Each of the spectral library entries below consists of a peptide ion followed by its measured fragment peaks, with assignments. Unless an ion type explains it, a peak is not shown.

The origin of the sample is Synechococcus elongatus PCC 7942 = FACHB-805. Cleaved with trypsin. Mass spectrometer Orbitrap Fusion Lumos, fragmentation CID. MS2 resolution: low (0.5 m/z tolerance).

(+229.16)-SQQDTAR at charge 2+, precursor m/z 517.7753
175.17 1263 y1
317.30 749 b1
347.21 7621 y3
508.63 9999 prec-H2O^2
688.44 9579 b4
689.42 2356 b4+i
718.33 672 y6
789.62 667 b5
860.53 1262 b6
Posterior probability: 85%

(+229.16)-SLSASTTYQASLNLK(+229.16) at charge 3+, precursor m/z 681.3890
376.24 4211 y1
377.22 463 y1+i
489.44 2370 y2 or a3
511.83 1697 b8-H2O^2
517.30 294 b3
520.70 571 b8^2
583.39 333 y8^2
585.04 1108 b9^2
586.36 1237 y3-NH3
587.40 357 y3-NH3+i
588.33 600 b4
603.36 5390 y3
604.36 1346 y3+i
620.43 5146 b10^2
654.96 3276 b11-H2O^2
664.06 2490 b11^2
711.54 5161 b12-H2O^2
716.45 1111 y4
720.36 438 b12^2
776.49 479 b6
786.49 638 y5-NH3
803.53 1617 y5
804.53 651 y5+i
834.13 9999 b14^2
856.59 290 y6-H2O
859.47 619 b7-H2O
860.49 324 b7-H2O+i
874.62 755 y6
875.54 328 y6+i
877.45 1078 b7
1002.63 352 y7
1040.47 865 b8
1041.53 344 b8+i
1168.65 384 b9
Posterior probability: 99%

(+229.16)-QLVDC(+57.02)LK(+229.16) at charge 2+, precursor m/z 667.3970
358.23 2457 b1
376.38 4304 y1
471.37 3086 b2
489.37 896 y2
570.49 2912 b3
571.40 1424 b3+i
649.41 9999 y3
650.28 2123 y3+i
658.70 6186 prec-H2O^2
685.52 7612 b4
686.43 1433 b4+i
764.50 3210 y4
845.52 1229 b5
863.51 3205 y5
864.50 1150 y5+i
958.53 1972 b6
976.64 2558 y6
977.57 1241 y6+i
Posterior probability: 99%